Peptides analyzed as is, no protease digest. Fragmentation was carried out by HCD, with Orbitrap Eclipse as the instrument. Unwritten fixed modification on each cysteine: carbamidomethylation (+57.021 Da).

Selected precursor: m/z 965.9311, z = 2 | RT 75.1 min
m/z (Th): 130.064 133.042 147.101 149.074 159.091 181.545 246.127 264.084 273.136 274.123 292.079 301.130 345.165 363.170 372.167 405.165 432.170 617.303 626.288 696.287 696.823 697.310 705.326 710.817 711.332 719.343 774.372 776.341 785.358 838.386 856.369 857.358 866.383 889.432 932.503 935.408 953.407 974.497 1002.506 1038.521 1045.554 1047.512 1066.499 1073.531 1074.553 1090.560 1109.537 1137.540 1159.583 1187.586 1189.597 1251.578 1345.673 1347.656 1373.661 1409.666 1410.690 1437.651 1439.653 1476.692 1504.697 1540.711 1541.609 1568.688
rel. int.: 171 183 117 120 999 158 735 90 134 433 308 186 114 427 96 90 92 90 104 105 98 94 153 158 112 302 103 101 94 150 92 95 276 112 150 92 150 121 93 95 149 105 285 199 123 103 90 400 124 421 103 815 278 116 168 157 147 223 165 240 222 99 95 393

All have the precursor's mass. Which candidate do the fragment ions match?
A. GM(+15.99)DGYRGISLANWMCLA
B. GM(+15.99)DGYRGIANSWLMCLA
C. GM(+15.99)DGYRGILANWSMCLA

The peptide is GM(+15.99)DGYRGISLANWMCLA (A). Ion matches (b and y): 11 for A, 6 for B and 6 for C.

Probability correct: 99%
Fragment ions:
y3 +CLA	363.17
b6	696.29
b8 +GI	866.38
b9 +S	953.41
b10 +L	1066.50
b11 +A	1137.54
b12 +N	1251.58
b12(2+)	626.29
b13 +W	1437.65
b13(2+)	719.34
b14 +M	1568.69
y12-H2O	1373.66
b9-H2O	935.41
b10-CH4SO	1002.51
b11-CH4SO	1073.53
b12-CH4SO	1187.59
b13-NH3(2+)	710.82
b14-CH4SO	1504.70
b14-NH3(2+)	776.34
b15-NH3(2+)	856.37
a8	838.39
a11	1109.54
a13	1409.67
a14	1540.71
internal CL-CO	246.13
internal MC-CO	264.08
internal NW-CO	273.14
internal CL	274.12
internal MC	292.08
internal NW	301.13
internal ANW	372.17
internal MCL	405.17
internal NWM	432.17
Imm-C(cam)	133.04
Imm-W	159.09